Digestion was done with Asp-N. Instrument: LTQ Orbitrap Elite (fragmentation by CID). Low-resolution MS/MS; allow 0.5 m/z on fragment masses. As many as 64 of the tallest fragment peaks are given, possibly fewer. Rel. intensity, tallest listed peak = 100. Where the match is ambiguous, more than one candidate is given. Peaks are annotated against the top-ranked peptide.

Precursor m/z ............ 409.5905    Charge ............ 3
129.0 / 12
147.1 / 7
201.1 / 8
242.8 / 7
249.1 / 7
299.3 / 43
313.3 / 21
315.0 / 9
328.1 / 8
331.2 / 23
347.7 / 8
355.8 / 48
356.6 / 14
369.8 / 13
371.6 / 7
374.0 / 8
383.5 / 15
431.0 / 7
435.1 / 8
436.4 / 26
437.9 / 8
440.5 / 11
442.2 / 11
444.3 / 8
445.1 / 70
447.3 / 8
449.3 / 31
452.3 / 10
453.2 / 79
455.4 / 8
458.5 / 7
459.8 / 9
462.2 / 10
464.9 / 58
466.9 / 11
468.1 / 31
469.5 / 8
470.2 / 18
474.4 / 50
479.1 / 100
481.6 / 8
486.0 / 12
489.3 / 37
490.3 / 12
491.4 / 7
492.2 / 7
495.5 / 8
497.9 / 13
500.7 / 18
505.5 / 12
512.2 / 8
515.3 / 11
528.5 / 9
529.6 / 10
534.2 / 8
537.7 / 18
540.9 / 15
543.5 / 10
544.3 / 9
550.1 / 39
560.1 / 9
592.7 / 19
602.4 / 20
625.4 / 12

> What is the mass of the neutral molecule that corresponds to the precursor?
1225.750 Da, obtained as 3 × (m/z − 1.00728).

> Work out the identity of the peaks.
* 147.1 = y1
* 313.3 = b6 2+ or y3-H2O
* 331.2 = y3
* 369.8 = b7 2+
* 449.3 = b9 2+
* 486.0 = y9 2+
* 489.3 = y5
* 490.3 = y5 isotope
* 540.9 = b11 2+ or y10-H2O 2+
* 550.1 = y10 2+
* 602.4 = y6
* 625.4 = b6

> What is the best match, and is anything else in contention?
1) GAKRVIISAPSK (confidence 98%)

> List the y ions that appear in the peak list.
y1, y3, y5, y6, y9 and y10.

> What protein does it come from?
Glyceraldehyde-3-phosphate dehydrogenase 2 (gpd3, O43026), residues 115 to 126 (not unique: other genes encoding it, 1).